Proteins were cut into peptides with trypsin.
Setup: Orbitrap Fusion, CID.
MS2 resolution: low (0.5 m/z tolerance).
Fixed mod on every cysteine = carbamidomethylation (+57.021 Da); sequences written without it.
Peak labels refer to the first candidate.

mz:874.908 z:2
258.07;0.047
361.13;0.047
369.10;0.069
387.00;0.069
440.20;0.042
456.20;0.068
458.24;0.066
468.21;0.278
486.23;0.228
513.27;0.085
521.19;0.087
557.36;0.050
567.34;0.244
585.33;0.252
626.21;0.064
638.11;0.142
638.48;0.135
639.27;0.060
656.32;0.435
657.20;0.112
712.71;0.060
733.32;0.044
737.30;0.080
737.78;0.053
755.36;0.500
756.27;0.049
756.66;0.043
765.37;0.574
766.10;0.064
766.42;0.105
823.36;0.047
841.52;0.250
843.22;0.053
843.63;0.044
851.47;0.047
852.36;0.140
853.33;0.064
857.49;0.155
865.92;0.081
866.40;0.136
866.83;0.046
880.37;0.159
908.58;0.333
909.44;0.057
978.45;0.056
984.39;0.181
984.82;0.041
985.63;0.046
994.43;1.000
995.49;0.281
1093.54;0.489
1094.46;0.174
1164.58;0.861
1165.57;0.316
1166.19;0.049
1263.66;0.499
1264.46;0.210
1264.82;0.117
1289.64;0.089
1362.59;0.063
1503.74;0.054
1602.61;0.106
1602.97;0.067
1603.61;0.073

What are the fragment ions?
258.07 b3; 361.13 y3; 369.10 b4-H2O; 458.24 a5; 468.21 b5-H2O; 486.23 b5; 521.19 y4; 557.36 a6; 567.34 b6-H2O; 585.33 b6; 656.32 b7; 657.20 b7 iso1; 755.36 b8; 756.27 b8 iso1; 765.37 y6; 841.52 a9; 851.47 b9-H2O; 852.36 b9-NH3; 853.33 b9-NH3 iso1; 865.92 prec-H2O^2; 880.37 y7; 984.39 b10; 994.43 y8; 995.49 y8 iso1; 1093.54 y9; 1094.46 y9 iso1; 1164.58 y10; 1165.57 y10 iso1; 1263.66 y11; 1362.59 y12; 1503.74 b14; 1602.61 b15

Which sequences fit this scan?
EGAEVVAVNDPFCDVK (confident)

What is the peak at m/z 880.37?
The m/z 880.37 peak is y7, meaning the last 7 residues (DPFCDVK), charge 1+.